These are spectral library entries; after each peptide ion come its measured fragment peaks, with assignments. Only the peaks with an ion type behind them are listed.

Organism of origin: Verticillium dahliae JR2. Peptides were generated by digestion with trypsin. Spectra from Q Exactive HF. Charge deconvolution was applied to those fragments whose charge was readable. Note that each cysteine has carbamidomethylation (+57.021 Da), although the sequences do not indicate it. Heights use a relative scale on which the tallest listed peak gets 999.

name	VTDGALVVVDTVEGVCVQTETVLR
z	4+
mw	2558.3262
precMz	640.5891
#m/z (Th)	I(rel)	label
1390.684	64	y12
1261.643	228	y11
1204.652	51	y10
1105.565	780	y9
1087.546	100	y9-H2O
945.537	539	y8
927.524	57	y8-H2O
846.469	999	y7
828.445	328	y7-H2O
755.430	276	b8
718.411	928	y6
656.364	478	b7
638.349	80	b7-H2O
617.364	250	y5
557.295	391	b6
539.282	171	b6-H2O
488.318	410	y4
444.206	73	b5
415.223	44	y7-NH3^2
387.273	42	y3
357.174	70	internal-DGAL
345.142	69	internal-TDGA
341.219	54	internal-GALV
317.128	45	internal-GVC
316.148	38	b3
314.173	37	internal-VVD
298.140	190	b3-H2O
288.202	79	y2
286.139	135	internal-VEG
260.108	73	internal-VC
244.093	76	internal-DGA
242.151	62	internal-GAL
232.112	150	internal-VC-CO
228.135	60	internal-VQ
215.104	51	internal-VD
201.124	147	b2
187.071	44	internal-EG
//
Assignment confidence: 0.99

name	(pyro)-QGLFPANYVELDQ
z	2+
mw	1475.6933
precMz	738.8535
#m/z (Th)	I(rel)	label
1048.482	42	y9
874.410	186	b8
674.316	150	internal-PANYVE
603.302	16	y5
597.307	16	b6
545.271	130	internal-PANYV
526.266	62	b5
506.228	20	internal-NYVE
504.236	13	y4
457.234	16	internal-VELD
446.203	264	internal-PANY
429.219	101	b4
401.219	65	a4
392.179	14	internal-YVE
377.182	28	internal-NYV
375.188	29	y3
283.140	413	internal-PAN
282.146	28	b3
278.114	29	internal-NY
262.103	295	y2
254.147	53	a3
250.118	28	internal-NY-CO
245.077	101	y2-NH3
244.093	84	y2-H2O
229.118	58	internal-VE
201.123	20	internal-VE-CO
169.098	49	internal-PA
147.076	343	y1
141.103	20	internal-PA-CO
136.076	19	imm(Y)
130.050	285	y1-NH3
120.081	999	imm(F)
//
Assignment confidence: 0.99

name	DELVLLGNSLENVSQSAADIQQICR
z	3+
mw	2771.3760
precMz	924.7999
#m/z (Th)	I(rel)	label
1589.759	97	y14
1475.736	44	y13
1396.712	90	b13
1379.698	50	b13-NH3
1376.656	397	y12
1289.618	400	y11
1272.603	102	y11-NH3
1161.568	999	y10
1143.546	41	y10-H2O
1074.536	430	y9
1003.502	738	y8
941.497	48	b9
932.459	612	y7
817.439	371	y6
704.353	453	y5
683.395	182	b6
576.292	240	y4
570.315	398	b5
542.320	33	a5
457.229	600	b4
448.234	191	y3
429.233	41	a4
358.161	905	b3
357.177	28	internal-LEN
342.201	45	internal-ELV
335.150	311	y2
330.167	41	a3
318.125	32	y2-NH3
245.077	559	b2
229.117	28	internal-DI
217.082	116	a2
216.098	40	internal-SQ
213.160	48	internal-LV
201.123	29	internal-SL
//
Assignment confidence: 0.99